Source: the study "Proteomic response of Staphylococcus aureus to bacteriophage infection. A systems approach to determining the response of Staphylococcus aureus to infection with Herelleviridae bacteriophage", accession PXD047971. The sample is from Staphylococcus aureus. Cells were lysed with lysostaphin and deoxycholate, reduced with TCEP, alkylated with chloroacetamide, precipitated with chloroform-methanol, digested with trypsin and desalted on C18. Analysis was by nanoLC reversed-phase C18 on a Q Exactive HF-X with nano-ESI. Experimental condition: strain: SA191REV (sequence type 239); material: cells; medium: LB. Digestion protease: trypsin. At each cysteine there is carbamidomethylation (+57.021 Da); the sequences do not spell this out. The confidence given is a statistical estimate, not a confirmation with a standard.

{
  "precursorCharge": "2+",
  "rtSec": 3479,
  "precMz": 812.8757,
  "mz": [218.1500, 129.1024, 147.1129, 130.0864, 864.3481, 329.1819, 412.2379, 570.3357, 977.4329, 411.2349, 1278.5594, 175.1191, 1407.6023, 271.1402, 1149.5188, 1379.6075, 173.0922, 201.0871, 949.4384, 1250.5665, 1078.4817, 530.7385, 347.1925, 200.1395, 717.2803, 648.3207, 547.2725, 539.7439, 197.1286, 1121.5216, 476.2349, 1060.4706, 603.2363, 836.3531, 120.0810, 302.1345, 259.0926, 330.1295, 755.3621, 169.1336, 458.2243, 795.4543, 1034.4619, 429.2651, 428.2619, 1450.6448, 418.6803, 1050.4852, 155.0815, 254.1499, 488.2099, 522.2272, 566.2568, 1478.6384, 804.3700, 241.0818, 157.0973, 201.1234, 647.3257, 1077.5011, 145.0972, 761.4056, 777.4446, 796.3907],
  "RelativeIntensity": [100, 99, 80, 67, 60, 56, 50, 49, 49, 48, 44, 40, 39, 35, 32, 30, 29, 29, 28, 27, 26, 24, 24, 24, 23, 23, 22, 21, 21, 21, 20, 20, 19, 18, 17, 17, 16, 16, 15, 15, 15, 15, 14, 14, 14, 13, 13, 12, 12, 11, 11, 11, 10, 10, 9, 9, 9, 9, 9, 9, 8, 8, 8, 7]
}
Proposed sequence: DTDRDNFLTAEEAK, probability 99%
Modifications: none | Precursor mass error: -0.5 ppm | Share of listed intensity explained: 77% | Cleavages seen: 12 of 13 | Stretches of unproven order: T2-D3
Annotated peaks:
ion	m/z
imm F	120.08
y1-18	129.10
y1-17	130.09
TA-28 internal	145.10
y1	147.11
TA-18 internal	155.08
TA internal	173.09
y2-18	200.14
AE internal	201.09
y2-17	201.12
y2	218.15
EE-18 internal	241.08
EE internal	259.09
TAE internal	302.13
y3-18	329.18
AEE internal	330.13
y3	347.19
y4-18	458.22
y4	476.23
b4	488.21
b9-18^2+	530.74
b9^2+	539.74
y5	547.27
b10-18^2+	566.26
b5	603.24
y11^2+	647.33
y6	648.32
b6	717.28
y13^2+	755.36
y7	761.41
prec-17^2+	804.37
a7	836.35
b7	864.35
a8	949.44
b8	977.43
a9	1050.49
b9-18	1060.47
b9	1078.48
a10	1121.52
b10	1149.52
a11	1250.57
b11	1278.56
a12	1379.61
b12	1407.60
a13	1450.64
b13	1478.64